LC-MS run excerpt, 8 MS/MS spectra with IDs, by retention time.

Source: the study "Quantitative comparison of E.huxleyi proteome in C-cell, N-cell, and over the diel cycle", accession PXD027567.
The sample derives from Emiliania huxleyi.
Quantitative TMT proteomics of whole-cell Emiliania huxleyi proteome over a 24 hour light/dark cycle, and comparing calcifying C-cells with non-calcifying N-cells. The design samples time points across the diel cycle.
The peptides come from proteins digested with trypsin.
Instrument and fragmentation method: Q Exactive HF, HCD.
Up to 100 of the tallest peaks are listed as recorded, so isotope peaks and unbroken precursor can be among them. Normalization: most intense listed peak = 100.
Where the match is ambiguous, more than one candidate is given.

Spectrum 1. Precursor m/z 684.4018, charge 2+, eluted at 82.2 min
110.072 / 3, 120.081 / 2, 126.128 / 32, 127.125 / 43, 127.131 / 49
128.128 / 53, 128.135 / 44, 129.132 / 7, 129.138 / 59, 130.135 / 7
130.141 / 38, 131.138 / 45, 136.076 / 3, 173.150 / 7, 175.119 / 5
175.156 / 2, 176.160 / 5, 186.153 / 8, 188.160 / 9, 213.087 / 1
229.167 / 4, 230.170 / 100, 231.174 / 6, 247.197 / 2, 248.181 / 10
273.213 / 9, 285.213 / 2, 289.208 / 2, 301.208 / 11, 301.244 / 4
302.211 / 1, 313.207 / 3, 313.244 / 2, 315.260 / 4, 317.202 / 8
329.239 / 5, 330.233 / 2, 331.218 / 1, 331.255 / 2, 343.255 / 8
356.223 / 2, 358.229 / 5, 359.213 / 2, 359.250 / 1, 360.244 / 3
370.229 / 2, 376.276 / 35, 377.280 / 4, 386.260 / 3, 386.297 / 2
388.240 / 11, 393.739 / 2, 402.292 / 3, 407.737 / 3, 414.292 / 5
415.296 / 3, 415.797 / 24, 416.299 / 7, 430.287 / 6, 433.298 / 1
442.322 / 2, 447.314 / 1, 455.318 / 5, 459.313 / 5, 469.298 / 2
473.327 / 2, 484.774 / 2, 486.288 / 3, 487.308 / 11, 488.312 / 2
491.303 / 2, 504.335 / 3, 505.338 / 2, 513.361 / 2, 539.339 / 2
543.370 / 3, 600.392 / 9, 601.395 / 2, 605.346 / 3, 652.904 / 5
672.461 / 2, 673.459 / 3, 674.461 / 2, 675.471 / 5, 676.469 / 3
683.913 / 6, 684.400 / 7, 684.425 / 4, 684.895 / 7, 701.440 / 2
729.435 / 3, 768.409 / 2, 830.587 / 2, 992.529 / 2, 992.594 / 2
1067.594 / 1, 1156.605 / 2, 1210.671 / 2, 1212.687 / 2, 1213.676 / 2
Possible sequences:
#1 [+229.1629]-ASVLYNDK[+229.1629] | firm
Chemical formula: C56[13C]8H104N12[15N]2O18 | Theoretical neutral mass: 1366.7862 Da | Error: +2.1 ppm | Share of listed intensity explained: 71% | Bond coverage: 7 of 7
Peak labels: 126.128: reporter; 127.125: reporter; 127.131: reporter; 128.128: reporter; 128.135: reporter; 129.132: reporter; 129.138: reporter; 130.135: reporter; 130.141: reporter; 131.138: reporter; 136.076: immonium Y; 230.170: intact tag; 231.174: intact tag iso1; 273.213: a1; 301.208: b1; 302.211: b1 iso1; 359.250: y1-NH3; 360.244: a2; 370.229: b2-H2O; 376.276: y1; 377.280: y1 iso1; 388.240: b2; 459.313: a3; 469.298: b3-H2O; 487.308: b3; 488.312: b3 iso1; 491.303: y2; 600.392: b4; 601.395: b4 iso1; 605.346: y3; 684.400: precursor 2+; 768.409: y4; 992.529: b7; 1067.594: y7

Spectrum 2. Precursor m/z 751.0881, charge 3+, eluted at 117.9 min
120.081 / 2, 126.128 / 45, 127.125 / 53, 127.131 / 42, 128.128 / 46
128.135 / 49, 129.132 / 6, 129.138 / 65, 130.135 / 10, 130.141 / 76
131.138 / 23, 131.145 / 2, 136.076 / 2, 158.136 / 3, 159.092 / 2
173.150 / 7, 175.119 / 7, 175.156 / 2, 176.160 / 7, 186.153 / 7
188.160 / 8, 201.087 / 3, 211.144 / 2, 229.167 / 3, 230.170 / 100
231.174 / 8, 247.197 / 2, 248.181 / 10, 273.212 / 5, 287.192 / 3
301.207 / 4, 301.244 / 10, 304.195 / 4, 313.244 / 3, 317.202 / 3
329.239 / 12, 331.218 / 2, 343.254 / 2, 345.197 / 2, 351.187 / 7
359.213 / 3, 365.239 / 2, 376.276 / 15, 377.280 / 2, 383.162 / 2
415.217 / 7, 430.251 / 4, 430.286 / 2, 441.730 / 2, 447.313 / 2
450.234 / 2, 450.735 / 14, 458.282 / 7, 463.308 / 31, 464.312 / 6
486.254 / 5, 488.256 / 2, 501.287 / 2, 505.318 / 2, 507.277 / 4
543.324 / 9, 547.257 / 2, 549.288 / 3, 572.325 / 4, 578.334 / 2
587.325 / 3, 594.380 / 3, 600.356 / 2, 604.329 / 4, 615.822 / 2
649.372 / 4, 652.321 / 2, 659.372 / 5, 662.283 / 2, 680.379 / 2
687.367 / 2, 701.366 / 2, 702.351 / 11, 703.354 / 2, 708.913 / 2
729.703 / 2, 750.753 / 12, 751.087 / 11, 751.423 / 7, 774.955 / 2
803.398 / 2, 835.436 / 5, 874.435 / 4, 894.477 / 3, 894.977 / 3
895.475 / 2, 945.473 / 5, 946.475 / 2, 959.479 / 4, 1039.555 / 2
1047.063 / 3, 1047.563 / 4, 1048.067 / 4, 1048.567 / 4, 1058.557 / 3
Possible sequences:
#1 [+229.1629]-VEEDTAALK[+229.1629]GEADSK[+229.1629] via the M+1 peak | firm
Chemical formula: C88[13C]12H167N20[15N]3O34 | Theoretical neutral mass: 2249.2359 Da | Share of listed intensity explained: 76% | Bond coverage: 13 of 14
Peak labels: 126.128: reporter; 127.125: reporter; 127.131: reporter; 128.128: reporter; 128.135: reporter; 129.132: reporter; 129.138: reporter; 130.135: reporter; 130.141: reporter; 131.138: reporter; 131.145: reporter; 230.170: intact tag; 231.174: intact tag iso1; 301.244: a1; 329.239: b1; 376.276: y1; 377.280: y1 iso1; 430.286: a2; 458.282: b2; 463.308: y2; 464.312: y2 iso1; 578.334: y3; 587.325: b3; 649.372: y4; 702.351: b4; 703.354: b4 iso1; 750.753: precursor 3+; 751.087: precursor 3+ iso1; 751.423: precursor 3+ iso2; 774.955: y11 2+; 803.398: b5; 835.436: y6; 874.435: b6; 894.477: b13 2+; 894.977: b13 2+ iso1; 895.475: b13 2+ iso2; 945.473: b7; 946.475: b7 iso1; 1058.557: b8

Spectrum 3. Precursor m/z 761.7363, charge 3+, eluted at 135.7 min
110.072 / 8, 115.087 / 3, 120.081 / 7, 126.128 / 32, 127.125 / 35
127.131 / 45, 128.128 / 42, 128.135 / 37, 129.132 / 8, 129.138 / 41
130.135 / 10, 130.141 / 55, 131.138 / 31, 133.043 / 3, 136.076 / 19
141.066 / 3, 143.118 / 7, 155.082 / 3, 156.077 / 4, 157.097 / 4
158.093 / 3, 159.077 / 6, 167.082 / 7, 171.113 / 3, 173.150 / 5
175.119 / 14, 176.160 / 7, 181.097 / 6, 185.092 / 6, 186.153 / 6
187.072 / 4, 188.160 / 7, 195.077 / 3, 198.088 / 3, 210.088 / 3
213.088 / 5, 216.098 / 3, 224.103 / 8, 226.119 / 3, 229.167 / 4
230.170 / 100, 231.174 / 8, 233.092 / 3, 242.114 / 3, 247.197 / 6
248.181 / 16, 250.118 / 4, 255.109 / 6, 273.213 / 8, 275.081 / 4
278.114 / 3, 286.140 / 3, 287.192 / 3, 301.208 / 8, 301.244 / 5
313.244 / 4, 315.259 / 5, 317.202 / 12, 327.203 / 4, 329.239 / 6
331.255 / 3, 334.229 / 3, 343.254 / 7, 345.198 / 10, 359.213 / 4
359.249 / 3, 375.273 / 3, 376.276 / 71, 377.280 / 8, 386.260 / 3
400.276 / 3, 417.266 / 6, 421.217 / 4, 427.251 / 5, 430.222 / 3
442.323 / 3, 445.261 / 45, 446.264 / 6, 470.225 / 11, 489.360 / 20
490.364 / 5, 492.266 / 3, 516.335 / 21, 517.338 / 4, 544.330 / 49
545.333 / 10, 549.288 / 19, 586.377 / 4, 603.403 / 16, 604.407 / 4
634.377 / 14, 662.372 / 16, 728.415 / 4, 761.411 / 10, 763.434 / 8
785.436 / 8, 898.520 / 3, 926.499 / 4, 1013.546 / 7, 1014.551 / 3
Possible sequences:
#1 [+229.1629]-SQVPSGLDAGTNYC[+57.0215]NLK[+229.1629] via the M+1 peak | firm
Chemical formula: C92[13C]8H162N24[15N]2O32S | Theoretical neutral mass: 2281.1778 Da | Share of listed intensity explained: 71% | Bond coverage: 12 of 16
Peak labels: 126.128: reporter; 127.125: reporter; 127.131: reporter; 128.128: reporter; 128.135: reporter; 129.132: reporter; 129.138: reporter; 130.135: reporter; 130.141: reporter; 131.138: reporter; 133.043: immonium C(cam); 136.076: immonium Y; 224.103: int(PSG-H2O); 230.170: intact tag; 231.174: intact tag iso1; 242.114: int(PSG); 286.140: int(GLD); 317.202: b1; 359.249: y1-NH3; 376.276: y1; 377.280: y1 iso1; 417.266: a2; 427.251: b2-H2O; 445.261: b2; 446.264: b2 iso1; 470.225: int(PSGLD); 489.360: y2; 490.364: y2 iso1; 516.335: a3; 517.338: a3 iso1; 544.330: b3; 545.333: b3 iso1; 586.377: y3-NH3; 603.403: y3; 604.407: y3 iso1; 728.415: b5; 763.434: y4; 785.436: b6; 898.520: b7; 926.499: y5; 1013.546: b8; 1014.551: b8 iso1

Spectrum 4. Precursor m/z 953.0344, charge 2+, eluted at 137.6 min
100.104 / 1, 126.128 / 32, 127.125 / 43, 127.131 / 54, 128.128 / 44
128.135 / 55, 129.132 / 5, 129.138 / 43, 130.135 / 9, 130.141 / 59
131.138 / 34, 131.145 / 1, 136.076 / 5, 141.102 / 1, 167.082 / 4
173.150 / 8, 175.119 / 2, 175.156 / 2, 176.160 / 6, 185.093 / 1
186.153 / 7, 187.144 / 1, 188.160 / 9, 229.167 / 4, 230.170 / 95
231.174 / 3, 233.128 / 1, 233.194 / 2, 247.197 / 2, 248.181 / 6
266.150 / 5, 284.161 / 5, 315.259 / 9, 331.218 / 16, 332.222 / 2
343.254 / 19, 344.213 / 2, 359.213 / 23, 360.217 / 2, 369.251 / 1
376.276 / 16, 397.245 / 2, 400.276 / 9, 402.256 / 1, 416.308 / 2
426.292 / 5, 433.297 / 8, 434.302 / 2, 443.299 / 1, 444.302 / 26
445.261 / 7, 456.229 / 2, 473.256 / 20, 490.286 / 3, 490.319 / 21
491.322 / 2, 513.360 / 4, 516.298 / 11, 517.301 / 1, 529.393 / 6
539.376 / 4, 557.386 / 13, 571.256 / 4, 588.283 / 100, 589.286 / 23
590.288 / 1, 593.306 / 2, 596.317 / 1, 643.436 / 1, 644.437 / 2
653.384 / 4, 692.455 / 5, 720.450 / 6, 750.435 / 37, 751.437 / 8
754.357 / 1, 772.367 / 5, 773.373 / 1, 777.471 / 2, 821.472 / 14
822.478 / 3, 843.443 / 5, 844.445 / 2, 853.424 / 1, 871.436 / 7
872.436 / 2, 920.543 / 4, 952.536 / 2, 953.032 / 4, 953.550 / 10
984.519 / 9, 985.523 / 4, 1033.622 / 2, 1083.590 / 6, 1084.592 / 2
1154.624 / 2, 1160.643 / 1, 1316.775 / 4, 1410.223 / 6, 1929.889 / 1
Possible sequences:
#1 [+229.1629]-ENDPSVLVAPYGGK[+229.1629] via the M+1 peak | firm
Chemical formula: C80[13C]8H140N18[15N]2O26 | Theoretical neutral mass: 1903.0457 Da | Share of listed intensity explained: 81% | Bond coverage: 12 of 13
Peak labels: 126.128: reporter; 127.125: reporter; 127.131: reporter; 128.128: reporter; 128.135: reporter; 129.132: reporter; 129.138: reporter; 130.135: reporter; 130.141: reporter; 131.138: reporter; 131.145: reporter; 136.076: immonium Y; 167.082: int(PS-H2O); 185.093: int(PS); 230.170: intact tag; 231.174: intact tag iso1; 266.150: int(PSV-H2O); 284.161: int(PSV); 331.218: a1; 332.222: a1 iso1; 359.213: b1; 360.217: b1 iso1; 376.276: y1; 397.245: int(PSVL); 433.297: y2; 434.302: y2 iso1; 445.261: a2; 456.229: b2-NH3; 473.256: b2; 490.319: y3; 491.322: y3 iso1; 571.256: b3-NH3; 588.283: b3; 589.286: b3 iso1; 590.288: b3 iso2; 653.384: y4; 750.435: y5; 751.437: y5 iso1; 754.357: b5-H2O; 772.367: b5; 773.373: b5 iso1; 821.472: y6; 822.478: y6 iso1; 843.443: a6; 844.445: a6 iso1; 853.424: b6-H2O; 871.436: b6; 872.436: b6 iso1; 920.543: y7; 952.536: precursor 2+; 953.032: precursor 2+ iso1; 984.519: b7; 985.523: b7 iso1; 1033.622: y8; 1083.590: b8; 1084.592: b8 iso1; 1154.624: b9; 1316.775: y11

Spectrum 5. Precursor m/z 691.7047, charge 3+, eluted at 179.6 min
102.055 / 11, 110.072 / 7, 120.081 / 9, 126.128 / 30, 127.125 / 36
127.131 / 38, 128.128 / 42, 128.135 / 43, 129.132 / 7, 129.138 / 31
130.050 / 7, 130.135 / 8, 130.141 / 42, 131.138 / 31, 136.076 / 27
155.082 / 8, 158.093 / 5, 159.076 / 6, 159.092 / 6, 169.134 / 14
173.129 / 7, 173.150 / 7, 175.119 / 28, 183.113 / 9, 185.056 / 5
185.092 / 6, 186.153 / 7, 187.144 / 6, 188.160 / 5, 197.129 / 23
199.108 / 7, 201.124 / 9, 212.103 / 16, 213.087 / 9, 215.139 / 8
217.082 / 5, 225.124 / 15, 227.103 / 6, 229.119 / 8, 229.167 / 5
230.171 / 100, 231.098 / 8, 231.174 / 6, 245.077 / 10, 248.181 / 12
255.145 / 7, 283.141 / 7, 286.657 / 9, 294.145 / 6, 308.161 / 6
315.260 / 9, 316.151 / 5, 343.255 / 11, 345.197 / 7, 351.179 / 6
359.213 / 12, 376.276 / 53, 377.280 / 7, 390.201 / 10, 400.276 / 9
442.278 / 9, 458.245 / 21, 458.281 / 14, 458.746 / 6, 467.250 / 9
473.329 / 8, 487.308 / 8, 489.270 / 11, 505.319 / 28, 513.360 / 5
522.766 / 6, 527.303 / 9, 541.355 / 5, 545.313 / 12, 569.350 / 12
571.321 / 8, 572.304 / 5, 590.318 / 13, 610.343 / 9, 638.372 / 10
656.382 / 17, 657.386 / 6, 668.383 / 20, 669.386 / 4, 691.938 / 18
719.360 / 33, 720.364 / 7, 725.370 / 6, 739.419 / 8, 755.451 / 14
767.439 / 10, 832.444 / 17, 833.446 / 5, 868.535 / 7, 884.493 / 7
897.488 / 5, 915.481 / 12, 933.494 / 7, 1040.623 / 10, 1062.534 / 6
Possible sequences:
#1 [+229.1629]-C[+57.0215]VTELTELSAAYEK[+229.1629] via the M+1 peak | firm
Chemical formula: C85[13C]8H152N18[15N]2O30S | Theoretical neutral mass: 2071.0913 Da | Share of listed intensity explained: 54% | Bond coverage: 12 of 13
Peak labels: 102.055: immonium E; 126.128: reporter; 127.125: reporter; 127.131: reporter; 128.128: reporter; 128.135: reporter; 129.132: reporter; 129.138: reporter; 130.135: reporter; 130.141: reporter; 131.138: reporter; 136.076: immonium Y; 230.171: intact tag; 231.174: intact tag iso1; 376.276: y1; 377.280: y1 iso1; 390.201: b1; 487.308: y2-H2O; 489.270: b2; 505.319: y2; 572.304: b3-H2O; 590.318: b3; 668.383: y3; 669.386: y3 iso1; 719.360: b4; 720.364: b4 iso1; 739.419: y4; 832.444: b5; 833.446: b5 iso1; 897.488: y6; 915.481: b6-H2O; 933.494: b6; 1062.534: b7

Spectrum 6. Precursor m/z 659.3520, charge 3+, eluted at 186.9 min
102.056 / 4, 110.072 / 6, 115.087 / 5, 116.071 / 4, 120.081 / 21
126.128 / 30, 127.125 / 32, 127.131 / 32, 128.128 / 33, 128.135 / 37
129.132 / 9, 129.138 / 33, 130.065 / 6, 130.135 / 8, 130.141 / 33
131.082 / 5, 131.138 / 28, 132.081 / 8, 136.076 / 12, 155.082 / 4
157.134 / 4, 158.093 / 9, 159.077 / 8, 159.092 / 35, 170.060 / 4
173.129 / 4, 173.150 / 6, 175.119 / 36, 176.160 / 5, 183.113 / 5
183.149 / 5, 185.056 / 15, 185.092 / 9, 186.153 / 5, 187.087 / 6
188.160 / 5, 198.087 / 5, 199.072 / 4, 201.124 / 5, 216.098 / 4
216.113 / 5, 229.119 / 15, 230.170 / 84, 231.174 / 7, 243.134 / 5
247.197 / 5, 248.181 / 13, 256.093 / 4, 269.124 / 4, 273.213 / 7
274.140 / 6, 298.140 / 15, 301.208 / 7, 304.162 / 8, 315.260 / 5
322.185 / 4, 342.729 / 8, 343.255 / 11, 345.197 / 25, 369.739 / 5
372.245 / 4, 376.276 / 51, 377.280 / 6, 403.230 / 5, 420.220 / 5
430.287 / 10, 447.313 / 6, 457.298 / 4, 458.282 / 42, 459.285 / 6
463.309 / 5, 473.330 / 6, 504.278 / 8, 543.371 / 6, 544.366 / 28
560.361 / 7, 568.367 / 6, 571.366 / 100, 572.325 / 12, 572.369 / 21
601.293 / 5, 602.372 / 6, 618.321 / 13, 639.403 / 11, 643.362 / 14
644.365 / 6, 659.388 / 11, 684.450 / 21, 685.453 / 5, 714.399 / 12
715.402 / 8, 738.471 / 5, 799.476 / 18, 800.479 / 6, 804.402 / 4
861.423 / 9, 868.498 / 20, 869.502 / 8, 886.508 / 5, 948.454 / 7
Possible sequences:
#1 [+229.1629]-DILLDSAASGWNTVER | firm
Chemical formula: C83[13C]4H139N22[15N]O29 | Theoretical neutral mass: 1975.0214 Da | Error: +6.5 ppm | Share of listed intensity explained: 62% | Bond coverage: 14 of 15
Peak labels: 102.056: immonium E; 126.128: reporter; 127.125: reporter; 127.131: reporter; 128.128: reporter; 128.135: reporter; 129.132: reporter; 129.138: reporter; 130.135: reporter; 130.141: reporter; 131.138: reporter; 158.093: y1-NH3; 159.092: immonium W; 175.119: y1; 198.087: int(ASG-H2O); 216.098: int(ASG); 230.170: intact tag; 231.174: intact tag iso1; 304.162: y2; 345.197: b1; 403.230: y3; 430.287: a2; 458.282: b2; 459.285: b2 iso1; 504.278: y4; 543.371: a3; 571.366: b3; 572.369: b3 iso1; 601.293: y5-NH3; 618.321: y5; 684.450: b4; 685.453: b4 iso1; 799.476: b5; 800.479: b5 iso1; 804.402: y6; 861.423: y7; 868.498: b6-H2O; 869.502: b6-H2O iso1; 886.508: b6; 948.454: y8

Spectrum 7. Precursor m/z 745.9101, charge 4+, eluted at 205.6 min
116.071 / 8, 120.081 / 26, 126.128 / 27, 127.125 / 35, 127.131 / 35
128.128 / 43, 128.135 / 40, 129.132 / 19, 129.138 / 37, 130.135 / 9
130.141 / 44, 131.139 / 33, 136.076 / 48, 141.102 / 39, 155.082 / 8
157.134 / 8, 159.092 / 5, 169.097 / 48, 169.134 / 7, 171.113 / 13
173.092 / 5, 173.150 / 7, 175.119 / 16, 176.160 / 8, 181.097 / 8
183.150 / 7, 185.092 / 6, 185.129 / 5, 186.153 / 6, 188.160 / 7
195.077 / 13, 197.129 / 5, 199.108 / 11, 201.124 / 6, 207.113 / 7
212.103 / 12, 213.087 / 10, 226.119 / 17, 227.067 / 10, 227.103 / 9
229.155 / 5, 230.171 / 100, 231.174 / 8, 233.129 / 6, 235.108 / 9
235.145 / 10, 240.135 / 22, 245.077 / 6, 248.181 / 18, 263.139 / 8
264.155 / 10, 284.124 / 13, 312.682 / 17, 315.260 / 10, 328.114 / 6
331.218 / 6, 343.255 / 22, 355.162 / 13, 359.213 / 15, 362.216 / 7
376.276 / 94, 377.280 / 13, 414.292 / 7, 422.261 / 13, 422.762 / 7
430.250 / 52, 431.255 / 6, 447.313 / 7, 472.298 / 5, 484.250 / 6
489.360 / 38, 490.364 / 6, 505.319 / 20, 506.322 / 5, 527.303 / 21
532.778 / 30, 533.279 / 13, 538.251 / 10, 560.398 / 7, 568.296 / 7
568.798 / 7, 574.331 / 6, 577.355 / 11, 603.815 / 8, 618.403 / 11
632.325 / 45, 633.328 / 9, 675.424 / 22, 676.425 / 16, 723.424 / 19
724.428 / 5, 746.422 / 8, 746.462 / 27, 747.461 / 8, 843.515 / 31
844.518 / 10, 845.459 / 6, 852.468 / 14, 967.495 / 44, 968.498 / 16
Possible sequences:
#1 [+229.1629]-EAPPVEDPAALATAYVNPTPAGELK[+229.1629] via the M+1 peak | good
Chemical formula: C129[13C]8H217N29[15N]2O42 | Theoretical neutral mass: 2978.6006 Da | Share of listed intensity explained: 59% | Bond coverage: 11 of 24
Peak labels: 126.128: reporter; 127.125: reporter; 127.131: reporter; 128.128: reporter; 128.135: reporter; 129.132: reporter; 129.138: reporter; 130.135: reporter; 130.141: reporter; 131.139: reporter; 136.076: immonium Y; 226.119: int(PAG); 230.171: intact tag; 231.174: intact tag iso1; 240.135: int(PAA); 284.124: int(DPA); 331.218: a1; 355.162: int(DPAA); 359.213: b1; 376.276: y1; 377.280: y1 iso1; 422.261: y6 2+; 422.762: y6 2+ iso1; 430.250: b2; 431.255: b2 iso1; 489.360: y2; 490.364: y2 iso1; 527.303: b3; 538.251: int(PPVED); 618.403: y3; 675.424: y4; 676.425: y4 iso1; 723.424: b5; 724.428: b5 iso1; 843.515: y6; 844.518: y6 iso1; 852.468: b6; 967.495: b7; 968.498: b7 iso1

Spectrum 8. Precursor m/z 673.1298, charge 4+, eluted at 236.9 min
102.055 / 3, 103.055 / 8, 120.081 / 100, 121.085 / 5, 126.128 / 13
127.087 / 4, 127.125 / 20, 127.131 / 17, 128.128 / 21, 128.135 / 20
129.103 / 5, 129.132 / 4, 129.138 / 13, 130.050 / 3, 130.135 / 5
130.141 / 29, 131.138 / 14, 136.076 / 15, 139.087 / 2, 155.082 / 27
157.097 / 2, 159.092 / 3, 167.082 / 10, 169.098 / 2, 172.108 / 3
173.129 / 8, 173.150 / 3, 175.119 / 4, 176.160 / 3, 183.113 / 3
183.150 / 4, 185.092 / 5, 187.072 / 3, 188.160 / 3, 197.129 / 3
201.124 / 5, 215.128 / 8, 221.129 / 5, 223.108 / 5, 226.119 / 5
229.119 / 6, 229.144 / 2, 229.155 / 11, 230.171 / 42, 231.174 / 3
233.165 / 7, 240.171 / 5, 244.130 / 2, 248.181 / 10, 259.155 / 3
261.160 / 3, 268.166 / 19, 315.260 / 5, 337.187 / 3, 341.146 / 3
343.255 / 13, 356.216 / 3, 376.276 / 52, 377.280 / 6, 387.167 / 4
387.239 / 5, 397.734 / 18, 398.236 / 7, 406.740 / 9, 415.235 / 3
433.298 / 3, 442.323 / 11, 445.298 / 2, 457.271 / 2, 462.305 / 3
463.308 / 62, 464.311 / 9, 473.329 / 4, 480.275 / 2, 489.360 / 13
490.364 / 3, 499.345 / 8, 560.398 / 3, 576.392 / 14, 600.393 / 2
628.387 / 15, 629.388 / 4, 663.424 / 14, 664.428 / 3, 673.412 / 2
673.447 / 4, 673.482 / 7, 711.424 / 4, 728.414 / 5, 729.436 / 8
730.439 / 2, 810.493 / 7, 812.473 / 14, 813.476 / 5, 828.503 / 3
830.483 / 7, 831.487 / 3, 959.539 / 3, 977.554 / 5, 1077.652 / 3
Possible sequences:
#1 [+229.1629]-LVGETTFLDGVSYPGLFSLSK[+229.1629] via the M+1 peak | firm
Chemical formula: C120[13C]8H200N24[15N]2O36 | Theoretical neutral mass: 2687.4828 Da | Share of listed intensity explained: 77% | Bond coverage: 13 of 20
Peak labels: 102.055: immonium E; 120.081: immonium F; 121.085: immonium F iso1; 126.128: reporter; 127.087: int(PG-CO); 127.125: reporter; 127.131: reporter; 128.128: reporter; 128.135: reporter; 129.103: int(VG-CO); 129.132: reporter; 129.138: reporter; 130.135: reporter; 130.141: reporter; 131.138: reporter; 136.076: immonium Y; 155.082: int(PG); 157.097: int(VG); 173.129: int(SL-CO); 183.113: int(SL-H2O); 187.072: int(GE); 201.124: int(SL); 226.119: int(GVS-H2O); 229.119: int(LD); 230.171: intact tag; 231.174: intact tag iso1; 233.165: int(FL-CO); 244.130: int(GVS); 261.160: int(FL); 268.166: int(PGL); 315.260: a1; 343.255: b1; 376.276: y1; 377.280: y1 iso1; 415.235: int(PGLF); 442.323: b2; 445.298: y2-H2O; 463.308: y2; 464.311: y2 iso1; 499.345: b3; 576.392: y3; 600.393: a4; 628.387: b4; 629.388: b4 iso1; 663.424: y4; 664.428: y4 iso1; 711.424: b5-H2O; 729.436: b5; 730.439: b5 iso1; 810.493: y5; 812.473: b6-H2O; 813.476: b6-H2O iso1; 830.483: b6; 831.487: b6 iso1; 959.539: b7-H2O; 977.554: b7; 1077.652: y8